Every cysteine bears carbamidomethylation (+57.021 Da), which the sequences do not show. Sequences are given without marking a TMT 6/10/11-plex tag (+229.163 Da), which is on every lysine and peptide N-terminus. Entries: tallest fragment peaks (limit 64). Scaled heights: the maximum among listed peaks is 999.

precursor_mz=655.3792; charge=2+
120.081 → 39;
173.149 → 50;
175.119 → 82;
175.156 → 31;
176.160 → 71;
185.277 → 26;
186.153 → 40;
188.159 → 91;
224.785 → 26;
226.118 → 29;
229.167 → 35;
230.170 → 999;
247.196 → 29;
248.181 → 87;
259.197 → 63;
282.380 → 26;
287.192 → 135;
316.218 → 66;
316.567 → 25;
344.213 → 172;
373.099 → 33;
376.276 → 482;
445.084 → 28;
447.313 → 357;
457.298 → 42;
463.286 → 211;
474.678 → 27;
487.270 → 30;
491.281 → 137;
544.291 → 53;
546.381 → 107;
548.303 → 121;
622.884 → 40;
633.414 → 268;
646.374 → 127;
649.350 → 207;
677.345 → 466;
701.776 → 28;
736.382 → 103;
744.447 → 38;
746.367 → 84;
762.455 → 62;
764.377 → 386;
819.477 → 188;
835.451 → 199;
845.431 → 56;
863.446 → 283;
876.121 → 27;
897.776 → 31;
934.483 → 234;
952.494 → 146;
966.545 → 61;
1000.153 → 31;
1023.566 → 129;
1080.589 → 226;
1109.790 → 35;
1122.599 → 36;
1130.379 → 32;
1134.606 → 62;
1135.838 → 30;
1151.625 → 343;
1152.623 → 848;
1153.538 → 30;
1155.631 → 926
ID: GGFGESVAK (secure, 99%)
Monoisotopic mass: 1308.7443 Da
Precursor error: -0.4 ppm
Intensity explained: 61%
Identified fragments: imm F 120.08; tag ion 230.17; a1 259.20; b1 287.19; a2 316.22; b2 344.21; y1 376.28; y2 447.31; a3 463.29; b3 491.28; y3 546.38; b4 548.30; y4 633.41; precursor-18^2+ 646.37; a5 649.35; b5 677.35; a6 736.38; y5-18 744.45; b6-18 746.37; y5 762.46; b6 764.38; y6 819.48; a7 835.45; b7-18 845.43; b7 863.45; b8 934.48; y7 966.55; y8 1023.57

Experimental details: Digestion protease: trypsin. The instrument was Orbitrap Fusion Lumos.